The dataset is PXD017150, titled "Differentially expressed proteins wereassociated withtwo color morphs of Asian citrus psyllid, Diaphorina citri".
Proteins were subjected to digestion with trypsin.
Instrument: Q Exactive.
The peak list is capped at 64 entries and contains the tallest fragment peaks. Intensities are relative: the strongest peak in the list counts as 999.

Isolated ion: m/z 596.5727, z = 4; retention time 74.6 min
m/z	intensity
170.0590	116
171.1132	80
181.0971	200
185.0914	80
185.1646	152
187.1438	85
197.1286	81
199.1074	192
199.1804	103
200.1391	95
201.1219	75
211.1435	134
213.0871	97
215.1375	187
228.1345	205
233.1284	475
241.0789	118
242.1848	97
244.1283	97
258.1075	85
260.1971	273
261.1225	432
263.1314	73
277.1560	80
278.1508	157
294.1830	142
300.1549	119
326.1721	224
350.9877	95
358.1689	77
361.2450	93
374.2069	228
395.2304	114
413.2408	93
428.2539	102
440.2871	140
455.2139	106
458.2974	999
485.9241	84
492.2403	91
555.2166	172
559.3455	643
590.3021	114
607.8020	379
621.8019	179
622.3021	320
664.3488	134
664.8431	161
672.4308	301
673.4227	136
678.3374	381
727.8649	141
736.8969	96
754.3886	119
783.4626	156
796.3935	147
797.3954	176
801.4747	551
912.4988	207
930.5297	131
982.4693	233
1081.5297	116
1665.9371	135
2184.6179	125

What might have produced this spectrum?
TGGSHDKIWPYIVQEITPTLK, 99%

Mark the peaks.
y2-H2O+ 242.1848, y2+ 260.1971, internal-TPT 300.1549, y3+ 361.2450, internal-PYI 374.2069, internal-ITPT 413.2408, y4-H2O+ 440.2871, y4+ 458.2974, b6+ 555.2166, y5+ 559.3455, b11++ 621.8019, y6+ 672.4308, b12++ 678.3374, b13++ 727.8649, y7-H2O+ 783.4626, b8+ 796.3935, y7+ 801.4747, y8-NH3+ 912.4988, b9+ 982.4693

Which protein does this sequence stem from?
Cytochrome c oxidase subunit 5A, mitochondrial (LOC103510081, A0A1S4ECN5), residues 111 to 131 (shared; other genes: 1).

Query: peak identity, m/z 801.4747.
Peak m/z 801.4747 -> y7+: the last 7 residues (EITPTLK), charge 1+.

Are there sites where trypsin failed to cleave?
Yes, 1; the enzyme did not cut after K7.